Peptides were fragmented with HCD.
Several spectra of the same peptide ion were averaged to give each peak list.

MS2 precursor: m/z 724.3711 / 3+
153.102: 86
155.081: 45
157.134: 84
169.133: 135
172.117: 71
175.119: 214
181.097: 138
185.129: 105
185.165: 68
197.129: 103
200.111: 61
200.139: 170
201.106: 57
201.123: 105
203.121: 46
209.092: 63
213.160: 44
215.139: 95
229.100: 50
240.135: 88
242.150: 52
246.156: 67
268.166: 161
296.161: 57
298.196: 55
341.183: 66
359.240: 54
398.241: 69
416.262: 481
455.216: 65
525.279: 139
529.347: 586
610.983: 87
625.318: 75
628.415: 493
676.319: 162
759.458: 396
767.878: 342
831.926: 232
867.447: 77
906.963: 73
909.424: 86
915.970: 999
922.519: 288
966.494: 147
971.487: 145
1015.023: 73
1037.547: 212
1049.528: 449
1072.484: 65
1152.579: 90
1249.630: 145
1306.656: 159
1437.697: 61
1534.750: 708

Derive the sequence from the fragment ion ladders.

In neutral form, the 3+ precursor at m/z 724.3711 has a mass of 2170.091 Da.

Here is the y series, read from the C-terminus and starting from water plus a proton (19.018):
y1 175.119: +156.101 = R
y2 246.156: +71.037 = A
y3 359.240: +113.084 = L/I
y4 416.262: +57.022 = G
y5 529.347: +113.085 = L/I
y6 628.415: +99.068 = V
y7 759.458: +131.043 = M
y8 922.519: +163.061 = Y
y9 1037.547: +115.028 = D
y10 1152.579: +115.032 = tentatively D
y12 1306.656: +154.077 = a mass that would fit G + P
y13 1437.697: +131.041 = M
y14 1534.750: +97.053 = P
Between the last y ion and the whole peptide (MH+): 636.35 = a stretch that the mass alone does not identify

b series, N-terminal residue first, counted from a proton (1.007):
b ion 240.135: +239.128 = a stretch that the mass alone does not identify
b ion 341.183: +101.048 = T

From b 341.183, y 1534.750 and the neutral mass: 296.17 = a stretch that the mass alone does not identify

So far the sequence reads {239.128}T{296.17}PM{154.077}{115.032}DYMVLGLAR, with masses in place of the unread parts. L = Leu or Ile.

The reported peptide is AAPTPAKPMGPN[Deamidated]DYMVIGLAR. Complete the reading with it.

239.128 Da is AAP, whose residues add up to 239.127.
296.17 Da is PAK, whose residues add up to 296.185.
154.077 Da is GP, whose residues add up to 154.074.
115.032 Da is N[Deamidated], whose residues add up to 115.027.
The peptide's calculated mass is 2170.091 Da.

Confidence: very high
Fragment annotation: {"GP internal": 155.081, "LA-CO internal": 157.134, "y1": 175.119, "LA internal": 185.129, "VI-CO internal": 185.165, "AK internal": 200.139, "PM-CO internal": 201.106, "VI internal": 213.160, "PM internal": 229.100, "b3": 240.135, "GLA internal": 242.150, "y2": 246.156, "PTP internal": 296.161, "b4": 341.183, "y3": 359.240, "TPAK internal": 398.241, "y4": 416.262, "y5": 529.347, "y6": 628.415, "y7": 759.458, "y14^2+": 767.878, "y15^2+": 831.926, "y16^2+": 867.447, "y17^2+": 915.970, "y8": 922.519, "y18^2+": 966.494, "y19^2+": 1015.023, "y9": 1037.547, "y10": 1152.579, "y12": 1306.656, "y13": 1437.697, "y14": 1534.750}